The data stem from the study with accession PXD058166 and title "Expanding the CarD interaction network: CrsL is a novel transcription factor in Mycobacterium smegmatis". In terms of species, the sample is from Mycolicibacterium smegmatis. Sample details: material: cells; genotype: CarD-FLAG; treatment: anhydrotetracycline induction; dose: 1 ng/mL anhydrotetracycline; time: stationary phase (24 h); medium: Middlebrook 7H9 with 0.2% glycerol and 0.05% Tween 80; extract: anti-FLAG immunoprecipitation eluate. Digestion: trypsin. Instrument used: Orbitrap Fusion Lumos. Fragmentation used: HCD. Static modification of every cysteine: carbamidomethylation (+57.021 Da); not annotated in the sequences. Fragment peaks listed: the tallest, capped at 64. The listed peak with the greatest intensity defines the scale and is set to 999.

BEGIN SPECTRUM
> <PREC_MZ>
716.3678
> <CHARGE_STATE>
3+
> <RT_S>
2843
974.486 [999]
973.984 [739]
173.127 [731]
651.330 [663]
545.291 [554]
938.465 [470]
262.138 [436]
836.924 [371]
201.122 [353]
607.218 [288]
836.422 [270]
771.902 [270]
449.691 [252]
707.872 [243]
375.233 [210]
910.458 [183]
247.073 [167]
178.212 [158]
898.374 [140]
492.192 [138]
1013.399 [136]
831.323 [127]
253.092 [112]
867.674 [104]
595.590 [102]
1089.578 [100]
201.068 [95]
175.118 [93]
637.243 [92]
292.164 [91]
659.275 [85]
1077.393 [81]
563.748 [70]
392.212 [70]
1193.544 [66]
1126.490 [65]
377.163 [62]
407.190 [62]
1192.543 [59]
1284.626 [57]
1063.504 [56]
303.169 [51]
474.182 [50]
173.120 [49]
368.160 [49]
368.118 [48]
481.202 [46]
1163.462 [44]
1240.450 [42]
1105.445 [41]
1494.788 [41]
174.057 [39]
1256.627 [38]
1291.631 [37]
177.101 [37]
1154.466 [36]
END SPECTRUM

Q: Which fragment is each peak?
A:
175.118 → y1 +R
375.233 → y3 +TV
1089.578 → y9
545.291 → y9 2+
651.330 → y11 2+ +PD
707.872 → y12 2+ +L
771.902 → y13 2+ +Q
836.422 → y14 2+ +E
938.465 → y16 2+ +GF
973.984 → y17 2+ +A
201.122 → b2 +TV
1284.626 → y11-NH3
173.127 → a2
836.924 → y14 2+ isotope
974.486 → y17 2+ isotope

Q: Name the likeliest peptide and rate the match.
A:
1. TVAGFEQLPDGTWRVDTVR [99%]

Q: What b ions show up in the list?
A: b2.

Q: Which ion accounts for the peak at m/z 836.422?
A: The identity of the m/z 836.422 peak is y14 2+: the last 14 residues (EQLPDGTWRVDTVR), charge 2+.

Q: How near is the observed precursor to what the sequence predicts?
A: Expected m/z 716.3675; deviation +0.4 ppm.

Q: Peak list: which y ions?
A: y1, y3, y9, y11, y12, y13, y14, y16 and y17.